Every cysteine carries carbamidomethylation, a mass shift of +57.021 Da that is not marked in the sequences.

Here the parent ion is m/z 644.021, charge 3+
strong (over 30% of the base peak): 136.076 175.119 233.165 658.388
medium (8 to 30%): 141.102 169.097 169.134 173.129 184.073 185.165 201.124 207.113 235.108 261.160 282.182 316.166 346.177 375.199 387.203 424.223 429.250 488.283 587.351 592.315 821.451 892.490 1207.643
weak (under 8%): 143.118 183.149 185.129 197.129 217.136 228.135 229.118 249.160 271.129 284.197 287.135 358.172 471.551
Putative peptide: LFYLSVPAFAYAVIAER
How sure: 0.99
Mods: none; Explained intensity: 81%; Bond coverage: 10 of 16; Neutral mass: 1929.041 Da; Order not shown by the fragments: L1-F2, L4-V6, P7-F9, A15-E16
Peak labels:
136.08: Y immonium
141.10: internal PA-28
169.10: internal PA
169.13: internal VP-28
173.13: internal LS-28
175.12: y1
185.13: internal IA
197.13: internal VP
201.12: internal LS
207.11: internal AY-28
233.17: a2
235.11: internal AY
261.16: b2
284.20: internal AVI
287.14: y2-17
316.17: internal PAF
358.17: y3-17
375.20: y3
387.20: internal PAFA
424.22: b3
488.28: y4
587.35: y5
658.39: y6
821.45: y7
892.49: y8
1207.64: y11

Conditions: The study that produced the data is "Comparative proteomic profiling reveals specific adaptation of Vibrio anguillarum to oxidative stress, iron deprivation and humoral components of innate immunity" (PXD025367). The study examines how the fish pathogen Vibrio anguillarum adapts its proteome to conditions mimicking vibriosis: growth phase, oxidative stress, iron limitation and exposure to salmon serum (complement). Cell pellets and secretomes were profiled by label-free proteomics. Conditions of this sample: organism: Vibrio anguillarum. The sample was digested using trypsin. Fragment spectra were generated by HCD and measured on Q Exactive.